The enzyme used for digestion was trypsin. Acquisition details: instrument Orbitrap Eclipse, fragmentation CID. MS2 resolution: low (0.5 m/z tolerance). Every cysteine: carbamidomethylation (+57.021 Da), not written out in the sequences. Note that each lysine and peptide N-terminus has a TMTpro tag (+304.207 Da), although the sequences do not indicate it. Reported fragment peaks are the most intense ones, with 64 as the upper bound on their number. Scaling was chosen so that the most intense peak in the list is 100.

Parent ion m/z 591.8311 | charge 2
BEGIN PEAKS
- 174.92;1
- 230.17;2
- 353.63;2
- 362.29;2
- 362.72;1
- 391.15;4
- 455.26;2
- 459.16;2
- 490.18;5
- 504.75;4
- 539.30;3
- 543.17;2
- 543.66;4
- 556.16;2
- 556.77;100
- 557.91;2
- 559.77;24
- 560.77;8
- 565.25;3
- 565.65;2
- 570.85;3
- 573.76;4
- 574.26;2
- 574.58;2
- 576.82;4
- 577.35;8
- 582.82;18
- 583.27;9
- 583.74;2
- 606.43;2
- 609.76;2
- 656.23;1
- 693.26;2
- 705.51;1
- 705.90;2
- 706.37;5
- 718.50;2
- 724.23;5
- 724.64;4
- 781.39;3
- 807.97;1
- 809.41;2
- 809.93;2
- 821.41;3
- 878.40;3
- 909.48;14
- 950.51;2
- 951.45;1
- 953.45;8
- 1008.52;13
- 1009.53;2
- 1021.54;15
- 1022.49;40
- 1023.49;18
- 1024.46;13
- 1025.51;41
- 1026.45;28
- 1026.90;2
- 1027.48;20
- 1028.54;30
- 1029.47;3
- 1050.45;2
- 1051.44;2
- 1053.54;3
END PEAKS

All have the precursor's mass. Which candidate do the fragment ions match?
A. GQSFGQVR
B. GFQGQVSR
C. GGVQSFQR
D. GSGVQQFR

A - GQSFGQVR. Matched b and y fragment ions: 13 for A, 4 for B, 4 for C and 4 for D.

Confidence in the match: 99%
Fragment ions: y4++ = 230.17, b2 = 490.18, b3 = 577.35, precursor-H2O++ = 582.82, y6 = 693.26, b4-H2O = 706.37, b4 = 724.23, b5 = 781.39, y7 = 821.41, b6 = 909.48, b7 = 1008.52, b7 M+1 = 1009.53